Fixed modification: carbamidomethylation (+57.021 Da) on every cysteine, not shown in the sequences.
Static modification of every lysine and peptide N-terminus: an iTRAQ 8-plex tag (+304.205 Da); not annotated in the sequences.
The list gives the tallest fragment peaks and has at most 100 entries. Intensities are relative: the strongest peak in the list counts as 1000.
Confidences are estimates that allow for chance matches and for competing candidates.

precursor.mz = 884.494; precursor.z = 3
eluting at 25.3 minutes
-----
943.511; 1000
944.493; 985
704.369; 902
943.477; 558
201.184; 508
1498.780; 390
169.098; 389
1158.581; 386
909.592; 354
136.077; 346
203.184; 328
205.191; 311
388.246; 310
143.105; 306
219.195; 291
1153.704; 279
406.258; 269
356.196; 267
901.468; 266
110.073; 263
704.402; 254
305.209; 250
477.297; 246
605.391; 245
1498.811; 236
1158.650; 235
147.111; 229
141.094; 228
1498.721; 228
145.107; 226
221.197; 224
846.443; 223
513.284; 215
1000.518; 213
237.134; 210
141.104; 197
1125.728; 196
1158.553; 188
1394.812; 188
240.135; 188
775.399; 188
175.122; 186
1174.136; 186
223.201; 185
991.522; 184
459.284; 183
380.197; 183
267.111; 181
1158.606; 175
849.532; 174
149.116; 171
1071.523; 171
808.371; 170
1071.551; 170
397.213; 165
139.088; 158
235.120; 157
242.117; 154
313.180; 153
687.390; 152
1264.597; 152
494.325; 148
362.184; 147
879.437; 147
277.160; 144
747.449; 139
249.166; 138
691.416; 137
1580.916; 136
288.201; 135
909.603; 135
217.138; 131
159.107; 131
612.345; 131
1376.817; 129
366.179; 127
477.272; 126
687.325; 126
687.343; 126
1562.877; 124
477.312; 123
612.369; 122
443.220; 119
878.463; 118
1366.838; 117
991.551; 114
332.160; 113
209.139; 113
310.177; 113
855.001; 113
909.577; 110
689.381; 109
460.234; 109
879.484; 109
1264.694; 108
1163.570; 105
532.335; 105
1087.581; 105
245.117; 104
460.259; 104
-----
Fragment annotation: {"y(1)": 175.122, "y(4)": 460.259, "y(6)": 704.369, "y(7)": 775.399, "y(8)": 846.443, "y(9)": 943.511, "y(10)": 1071.551, "y(11)": 1158.581, "y(15)": 1498.780, "b(1)": 406.258, "b(2)": 477.297, "b(3)": 909.603, "b(5)": 1153.704, "b(8)": 1394.812, "b(9)++": 747.449, "b(10)": 1580.916, "b(11)++": 855.001, "y(3)-NH3": 356.196, "y(4)-NH3": 443.220, "y(6)-NH3": 687.343, "b(2)-H2O": 459.284, "b(8)-H2O": 1376.817, "int. PAA": 240.135, "int. PFS": 332.160, "whole tag": 305.209}
Proposed peptide: TAKPFPGSVSQPAAPFSPTR (almost certain, 99%)
PTMs: only the fixed ones
Elemental formula: C107[13C]14H191N31[15N]2O33
Cleavages seen: 13 of 19
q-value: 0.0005
Source protein: PDZ domain-containing protein (SYNPO2, A0ABI7XM53)
Observed mass: 2650.460 Da
Order taken from the database: P4-F5, P6-S8, P15-F16, S17-T19

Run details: Taxonomy: Felis catus. Recorded for this sample: time: 7 days post-infection. The enzyme used for digestion was trypsin. Instrument | TripleTOF 5600.